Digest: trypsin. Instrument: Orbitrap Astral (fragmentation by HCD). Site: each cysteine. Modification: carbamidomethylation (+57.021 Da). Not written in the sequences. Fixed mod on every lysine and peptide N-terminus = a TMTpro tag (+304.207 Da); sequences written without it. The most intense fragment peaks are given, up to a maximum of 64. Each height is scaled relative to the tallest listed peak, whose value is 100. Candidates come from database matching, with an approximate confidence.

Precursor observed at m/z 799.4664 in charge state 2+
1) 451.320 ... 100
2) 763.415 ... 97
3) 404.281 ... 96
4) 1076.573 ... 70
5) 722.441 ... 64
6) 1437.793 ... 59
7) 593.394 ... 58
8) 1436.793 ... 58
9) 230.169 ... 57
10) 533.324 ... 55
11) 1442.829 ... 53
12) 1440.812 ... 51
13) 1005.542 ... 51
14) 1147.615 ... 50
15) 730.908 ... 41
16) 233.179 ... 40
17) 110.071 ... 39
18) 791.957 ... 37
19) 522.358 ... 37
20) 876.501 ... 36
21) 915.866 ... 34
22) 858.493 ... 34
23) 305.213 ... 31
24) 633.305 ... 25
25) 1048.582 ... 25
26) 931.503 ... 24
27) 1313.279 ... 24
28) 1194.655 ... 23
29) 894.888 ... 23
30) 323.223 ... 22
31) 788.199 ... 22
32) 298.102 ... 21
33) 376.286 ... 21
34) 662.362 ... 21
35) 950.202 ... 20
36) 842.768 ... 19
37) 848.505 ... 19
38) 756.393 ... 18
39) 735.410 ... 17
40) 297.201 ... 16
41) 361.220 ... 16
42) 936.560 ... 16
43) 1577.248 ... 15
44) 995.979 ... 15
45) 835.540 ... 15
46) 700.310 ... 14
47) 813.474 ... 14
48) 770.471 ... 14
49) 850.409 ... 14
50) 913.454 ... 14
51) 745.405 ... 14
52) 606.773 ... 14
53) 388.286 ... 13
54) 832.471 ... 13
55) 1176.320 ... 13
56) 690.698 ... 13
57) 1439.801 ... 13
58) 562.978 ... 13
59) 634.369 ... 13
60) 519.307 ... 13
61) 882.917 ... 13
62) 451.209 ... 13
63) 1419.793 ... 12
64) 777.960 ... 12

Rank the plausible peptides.
#1 VEETIEAAK (prob. 99%)

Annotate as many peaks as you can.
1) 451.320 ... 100 [y1]
2) 763.415 ... 97 [b4]
3) 404.281 ... 96 [b1]
4) 1076.573 ... 70 [b7]
5) 722.441 ... 64 [y4]
6) 1437.793 ... 59 [?]
7) 593.394 ... 58 [y3]
8) 1436.793 ... 58 [?]
9) 230.169 ... 57 [?]
10) 533.324 ... 55 [b2]
11) 1442.829 ... 53 [?]
12) 1440.812 ... 51 [?]
13) 1005.542 ... 51 [b6]
14) 1147.615 ... 50 [b8]
15) 730.908 ... 41 [?]
16) 233.179 ... 40 [?]
17) 110.071 ... 39 [?]
18) 791.957 ... 37 [?]
19) 522.358 ... 37 [y2]
20) 876.501 ... 36 [b5]
21) 915.866 ... 34 [?]
22) 858.493 ... 34 [b5-H2O]
23) 305.213 ... 31 [cleaved tag]
24) 633.305 ... 25 [?]
25) 1048.582 ... 25 [y7-NH3]
26) 931.503 ... 24 [?]
27) 1313.279 ... 24 [?]
28) 1194.655 ... 23 [y8]
29) 894.888 ... 23 [?]
30) 323.223 ... 22 [?]
31) 788.199 ... 22 [?]
32) 298.102 ... 21 [?]
33) 376.286 ... 21 [a1]
34) 662.362 ... 21 [b3]
35) 950.202 ... 20 [?]
36) 842.768 ... 19 [?]
37) 848.505 ... 19 [a5]
38) 756.393 ... 18 [?]
39) 735.410 ... 17 [?]
40) 297.201 ... 16 [?]
41) 361.220 ... 16 [?]
42) 936.560 ... 16 [y6]
43) 1577.248 ... 15 [?]
44) 995.979 ... 15 [?]
45) 835.540 ... 15 [?]
46) 700.310 ... 14 [?]
47) 813.474 ... 14 [?]
48) 770.471 ... 14 [?]
49) 850.409 ... 14 [?]
50) 913.454 ... 14 [?]
51) 745.405 ... 14 [b4-H2O]
52) 606.773 ... 14 [?]
53) 388.286 ... 13 [?]
54) 832.471 ... 13 [?]
55) 1176.320 ... 13 [?]
56) 690.698 ... 13 [?]
57) 1439.801 ... 13 [?]
58) 562.978 ... 13 [?]
59) 634.369 ... 13 [a3]
60) 519.307 ... 13 [?]
61) 882.917 ... 13 [?]
62) 451.209 ... 13 [?]
63) 1419.793 ... 12 [?]
64) 777.960 ... 12 [?]

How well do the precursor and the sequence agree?
The m/z should be 799.4683 in theory, so the error is -2.3 ppm.

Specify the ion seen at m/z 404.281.
m/z 404.281: b1, the first residue (V), charge 1+.

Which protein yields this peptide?
Neurofilament light polypeptide (NEFL, P07196), residues 454 to 462.